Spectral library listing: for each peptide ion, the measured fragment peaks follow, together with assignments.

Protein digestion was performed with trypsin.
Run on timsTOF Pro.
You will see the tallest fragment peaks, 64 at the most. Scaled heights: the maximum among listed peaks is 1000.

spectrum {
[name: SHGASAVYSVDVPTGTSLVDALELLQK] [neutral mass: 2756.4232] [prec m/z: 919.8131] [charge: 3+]
m/z (Th)              relative abundance    annotation
302.13                58
388.25                97                    y3
408.18                40
421.69                32                    b9-H2O²⁺
444.21                36                    int PTGTS
465.20                31                    int YSVD
471.23                24                    b10-H2O²⁺
501.34                56                    y4
511.23                58                    b6
564.27                29
565.26                20
586.27                29
587.28                48                    b12²⁺
610.29                118                   b7
612.31                24
630.38                89                    y5
657.36                20
665.86                23
743.46                57                    y6
765.36                31                    b16²⁺
766.87                22
771.38                36
773.36                128                   b8
776.38                20
790.87                33
793.98                25
799.37                51
799.88                100                   b17-H2O²⁺
808.88                24                    b17²⁺
814.50                48                    y7
847.41                34
860.38                46                    b9
908.13                34
913.73                38
915.87                23
922.61                33
929.53                189                   y8
942.45                23
959.45                117                   b10
1007.99               23                    b21²⁺
1028.60               174                   y9
1064.53               35                    b22²⁺
1074.48               577                   b11
1084.57               21
1085.55               23
1141.68               20                    y10
1142.70               21
1145.56               91                    a12
1173.55               448                   b12
1173.59               26
1228.73               58
1428.71               56
1502.73               35
1512.70               66
1566.88               149                   y15-H2O
1584.88               1000
1584.89               37                    y15
1683.95               104                   y16
1711.81               102                   b18-H2O
2240.09               29
2257.10               62                    b23
2739.42               170
2758.34               48
2758.39               84
}
ID confidence: very high